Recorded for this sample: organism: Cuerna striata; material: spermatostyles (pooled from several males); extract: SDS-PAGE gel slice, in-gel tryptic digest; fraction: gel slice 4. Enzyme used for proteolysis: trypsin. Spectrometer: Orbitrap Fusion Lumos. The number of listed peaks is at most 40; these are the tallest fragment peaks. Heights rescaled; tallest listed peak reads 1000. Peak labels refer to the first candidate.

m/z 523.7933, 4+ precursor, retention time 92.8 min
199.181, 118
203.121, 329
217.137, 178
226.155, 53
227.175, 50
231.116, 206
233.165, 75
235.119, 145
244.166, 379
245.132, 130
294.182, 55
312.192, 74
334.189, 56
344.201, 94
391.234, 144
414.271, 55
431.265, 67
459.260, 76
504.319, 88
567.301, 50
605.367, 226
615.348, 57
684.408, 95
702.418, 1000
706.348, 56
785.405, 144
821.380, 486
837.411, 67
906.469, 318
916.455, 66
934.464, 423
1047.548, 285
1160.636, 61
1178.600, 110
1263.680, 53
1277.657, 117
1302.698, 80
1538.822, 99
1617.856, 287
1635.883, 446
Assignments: [(244.17, "y2"), (391.23, "y3"), (504.32, "y4"), (605.37, "y5"), (702.42, "y6"), (1302.70, "y11"), (1538.82, "y13"), (1635.88, "y14"), (231.12, "b2"), (344.20, "b3"), (1277.66, "b11"), (226.16, "y2-H2O"), (294.18, "y5-H2O²⁺"), (684.41, "y6-H2O"), (1617.86, "y14-H2O"), (203.12, "a2"), (199.18, "internal-IL-CO"), (217.14, "internal-MI-CO"), (227.18, "internal-IL"), (235.12, "internal-PH"), (245.13, "internal-MI"), (312.19, "internal-LPT"), (334.19, "internal-PHV"), (459.26, "internal-PTLF"), (706.35, "internal-PHVKDE")]
Ranked matches:
  VMILPHVKDEDLPTLFPK - very high
Modified residues: none
Share of listed intensity explained: 66%
Bonds covered: 11 of 17
Protein match: 1-Cys peroxiredoxin (g.13796, A0A1B6G202)
Order not fixed by the main ion series: V1-M2, H6-V7, K8-D11, P17-K18